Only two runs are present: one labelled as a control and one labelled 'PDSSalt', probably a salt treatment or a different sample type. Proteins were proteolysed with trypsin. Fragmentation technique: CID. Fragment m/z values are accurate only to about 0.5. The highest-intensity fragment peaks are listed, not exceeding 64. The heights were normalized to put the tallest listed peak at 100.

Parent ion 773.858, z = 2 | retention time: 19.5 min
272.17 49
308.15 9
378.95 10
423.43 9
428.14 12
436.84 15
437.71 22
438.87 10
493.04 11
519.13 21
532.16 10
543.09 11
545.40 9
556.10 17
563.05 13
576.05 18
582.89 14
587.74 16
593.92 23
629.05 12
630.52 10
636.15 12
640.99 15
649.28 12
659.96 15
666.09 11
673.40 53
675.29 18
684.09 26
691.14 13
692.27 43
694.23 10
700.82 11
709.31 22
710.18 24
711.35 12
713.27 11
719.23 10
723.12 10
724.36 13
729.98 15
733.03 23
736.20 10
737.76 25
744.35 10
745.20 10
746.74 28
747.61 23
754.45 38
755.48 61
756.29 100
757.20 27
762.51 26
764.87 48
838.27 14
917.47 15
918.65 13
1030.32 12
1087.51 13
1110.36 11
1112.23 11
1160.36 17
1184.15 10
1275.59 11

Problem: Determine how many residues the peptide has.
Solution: Its length is 17 residues.

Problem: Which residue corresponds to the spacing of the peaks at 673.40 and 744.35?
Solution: The observed gap, 70.95, agrees with the residue mass of alanine (A), 71.04.

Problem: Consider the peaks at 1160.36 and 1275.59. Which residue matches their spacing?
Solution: The peaks are 115.23 apart, matching aspartate (D) with residue mass 115.03.

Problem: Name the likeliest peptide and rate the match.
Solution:
- EATASGGGATATANDPR 0.99

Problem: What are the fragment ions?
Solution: y6 = 673.40; y2 = 272.17; precursor-H2O++ = 764.87; y16++ = 709.31; b7-H2O = 556.10; b14 = 1160.36; y13++ = 587.74; y12 = 1087.51; y11 = 1030.32; b15 = 1275.59; y7 = 744.35; y8++ = 423.43

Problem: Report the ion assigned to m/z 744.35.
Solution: Identity of m/z 744.35: y7 - the last 7 residues (ATANDPR), charge 1+.